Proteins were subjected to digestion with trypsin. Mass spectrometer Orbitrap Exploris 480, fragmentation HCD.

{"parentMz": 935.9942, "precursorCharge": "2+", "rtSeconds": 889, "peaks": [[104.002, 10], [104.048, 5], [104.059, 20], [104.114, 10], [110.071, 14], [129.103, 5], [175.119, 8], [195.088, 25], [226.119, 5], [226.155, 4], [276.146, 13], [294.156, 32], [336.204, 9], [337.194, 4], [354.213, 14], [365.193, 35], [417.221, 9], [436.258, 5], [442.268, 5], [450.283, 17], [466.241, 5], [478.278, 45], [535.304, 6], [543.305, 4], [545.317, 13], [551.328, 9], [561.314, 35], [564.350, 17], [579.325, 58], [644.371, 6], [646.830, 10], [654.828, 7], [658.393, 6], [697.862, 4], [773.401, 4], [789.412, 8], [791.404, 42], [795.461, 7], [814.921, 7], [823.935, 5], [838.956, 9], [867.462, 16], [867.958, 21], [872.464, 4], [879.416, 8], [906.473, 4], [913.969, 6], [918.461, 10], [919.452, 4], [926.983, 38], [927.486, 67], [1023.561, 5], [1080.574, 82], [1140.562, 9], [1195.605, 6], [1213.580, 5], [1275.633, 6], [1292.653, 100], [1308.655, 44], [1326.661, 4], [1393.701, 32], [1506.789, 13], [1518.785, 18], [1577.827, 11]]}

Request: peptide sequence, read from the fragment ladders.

Precursor neutral mass is 1869.974 Da (m/z 935.9942, charge state 2+).

y ladder (C-terminus first), start = water + proton (19.018):
y1 175.119: +156.101 = R
y3 417.221: +242.102 = a mass that would fit N + Q
y4 545.317: +128.096 = K
y5 658.393: +113.076 = L/I
y6 795.461: +137.068 = H
y8 1023.561: +228.100 = a mass that would fit D + L/I, or E + V, or M + P, or N + N
y9 1080.574: +57.013 = G
y10 1195.605: +115.031 = D
y11 1292.653: +97.048 = P
y12 1393.701: +101.048 = T
y13 1506.789: +113.088 = L/I
y14 1577.827: +71.038 = A
MH+ minus the last y ion: 293.15 = a mass that would fit H + R

b series from the N-terminal end, starting value H+ (1.007):
b2 195.088: +194.081 = a mass that would fit G + H
b3 294.156: +99.068 = V
b4 365.193: +71.037 = A
b5 478.278: +113.085 = L/I
b6 579.325: +101.047 = T
b8 791.404: +212.079 = a mass that would fit D + P
b ion 1213.580: +422.176 = an unread stretch
b ion 1326.661: +113.081 = L/I

Together the steps give {194.081}VALTPDG{228.100}HLK{242.102}R, with each open stretch written as its mass. Any L could be I.

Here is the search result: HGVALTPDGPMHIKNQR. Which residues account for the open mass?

194.081 = HG (calculated 194.080)
228.100 = PM (calculated 228.093)
242.102 = NQ (calculated 242.102)
The peptide's calculated mass is 1869.963 Da.

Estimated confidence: 0.99
Peaks accounted for: 175.119 is y1+, 417.221 is y3+, 545.317 is y4+, 658.393 is y5+, 795.461 is y6+, 1023.561 is y8+, 1080.574 is y9+, 1195.605 is y10+, 1292.653 is y11+, 646.830 is y11++, 1393.701 is y12+, 1506.789 is y13+, 1577.827 is y14+, 789.412 is y14++, 838.956 is y15++, 867.462 is y16++, 195.088 is b2+, 294.156 is b3+, 365.193 is b4+, 478.278 is b5+, 579.325 is b6+, 791.404 is b8+, 1213.580 is b12+, 1326.661 is b13+, 1275.633 is y11-NH3+, 276.146 is b3-H2O+, 561.314 is b6-H2O+, 773.401 is b8-H2O+, 1308.655 is b13-H2O+, 654.828 is b13-H2O++, 450.283 is a5+, 551.328 is a6+, 926.983 is prec-H2O++, 927.486 is prec-NH3++, 110.071 is immonium H, 867.958 is y16++ isotope
Another precursor seems to contribute: KPQPIPAPAAAQPEETAR [z=2] - 226.155 is b2+, 354.213 is b3+, 564.350 is b5+, 1140.562 is y11+, 1518.785 is y15+